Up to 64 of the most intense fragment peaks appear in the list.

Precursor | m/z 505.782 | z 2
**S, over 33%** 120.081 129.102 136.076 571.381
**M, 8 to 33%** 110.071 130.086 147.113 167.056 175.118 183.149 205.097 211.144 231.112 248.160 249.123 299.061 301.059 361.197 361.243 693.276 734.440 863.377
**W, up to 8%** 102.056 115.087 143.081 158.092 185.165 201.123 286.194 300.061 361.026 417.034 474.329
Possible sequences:
1. EFYPLITK - 0.99
Modifications: none
Chemical formula: C50H75N9O13
Cleavages seen: 6 of 7
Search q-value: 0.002
Precursor neutral mass: 1009.549 Da
Residues whose order the peaks leave open: E1-F2
Peak labels:
  147.113 y1
  248.160 y2
  361.243 y3
  474.329 y4
  571.381 y5
  286.194 y5++
  734.440 y6
  129.102 y1-H2O
  130.086 y1-NH3
  102.056 a1
  249.123 a2
  183.149 int(PL-CO)
  211.144 int(PL)
  120.081 Imm-F
  136.076 Imm-Y

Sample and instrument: The enzyme used for digestion was trypsin. The peptides were measured on Q Exactive.